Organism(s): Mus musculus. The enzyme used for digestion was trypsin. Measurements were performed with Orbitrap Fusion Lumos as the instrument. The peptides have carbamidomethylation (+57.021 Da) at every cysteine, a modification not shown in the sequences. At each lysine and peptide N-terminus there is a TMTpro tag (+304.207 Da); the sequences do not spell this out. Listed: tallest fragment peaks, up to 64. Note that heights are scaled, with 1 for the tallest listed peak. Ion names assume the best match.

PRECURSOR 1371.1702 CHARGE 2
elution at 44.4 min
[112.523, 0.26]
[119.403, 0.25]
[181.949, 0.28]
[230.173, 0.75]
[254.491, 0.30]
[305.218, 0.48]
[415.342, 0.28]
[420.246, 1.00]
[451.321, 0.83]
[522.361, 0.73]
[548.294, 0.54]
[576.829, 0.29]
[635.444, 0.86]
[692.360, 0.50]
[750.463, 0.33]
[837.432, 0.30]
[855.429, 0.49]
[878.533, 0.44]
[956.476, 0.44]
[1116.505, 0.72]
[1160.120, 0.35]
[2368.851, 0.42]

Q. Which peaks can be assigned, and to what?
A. y_1 (451.321); y_2 (522.361); y_3 (635.444); y_4 (750.463); y_5 (878.533); b_1 (420.246); b_2 (548.294); b_4 (692.360); b_5 (855.429); b_6 (956.476); b_7 (1116.505); cleaved tag (305.218)

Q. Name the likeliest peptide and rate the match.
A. DQGSYTCMASTELDQDLAK
Assignment confidence: confident

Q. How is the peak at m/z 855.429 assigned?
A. The peak at m/z 855.429 belongs to b_5, i.e. the first 5 residues (DQGSY), charge 1+.

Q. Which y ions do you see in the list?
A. y1, y2, y3, y4 and y5.

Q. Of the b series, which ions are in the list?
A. b1, b2, b4, b5, b6 and b7.

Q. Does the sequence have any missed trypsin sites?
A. No missed sites.